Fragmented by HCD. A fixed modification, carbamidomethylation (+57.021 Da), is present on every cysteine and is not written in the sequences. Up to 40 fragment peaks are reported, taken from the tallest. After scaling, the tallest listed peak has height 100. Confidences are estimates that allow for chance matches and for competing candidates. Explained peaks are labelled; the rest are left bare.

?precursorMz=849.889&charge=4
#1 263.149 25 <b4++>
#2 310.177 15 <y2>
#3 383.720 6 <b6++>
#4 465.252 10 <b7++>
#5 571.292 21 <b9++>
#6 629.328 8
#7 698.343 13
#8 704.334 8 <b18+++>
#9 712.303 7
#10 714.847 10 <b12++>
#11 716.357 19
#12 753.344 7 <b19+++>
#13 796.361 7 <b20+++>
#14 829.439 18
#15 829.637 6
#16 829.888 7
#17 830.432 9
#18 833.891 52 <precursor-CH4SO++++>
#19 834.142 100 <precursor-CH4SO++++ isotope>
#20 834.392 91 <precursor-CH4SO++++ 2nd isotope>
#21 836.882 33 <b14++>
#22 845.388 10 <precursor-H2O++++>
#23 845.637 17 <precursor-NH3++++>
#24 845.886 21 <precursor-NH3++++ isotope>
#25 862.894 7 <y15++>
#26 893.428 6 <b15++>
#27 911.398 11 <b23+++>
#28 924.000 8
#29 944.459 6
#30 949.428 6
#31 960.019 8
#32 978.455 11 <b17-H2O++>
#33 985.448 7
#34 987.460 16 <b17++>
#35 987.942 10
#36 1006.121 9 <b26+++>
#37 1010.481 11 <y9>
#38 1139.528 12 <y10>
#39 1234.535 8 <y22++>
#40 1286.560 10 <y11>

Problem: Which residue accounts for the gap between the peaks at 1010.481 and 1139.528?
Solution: Peak-to-peak difference 129.047; matches glutamate (E), residue mass 129.043.

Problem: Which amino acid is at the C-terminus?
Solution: Lysine, symbol K.

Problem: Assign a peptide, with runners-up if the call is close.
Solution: RRPDIQYPDATDEDITSHM(+15.99)ESEELNGAYK (0.99)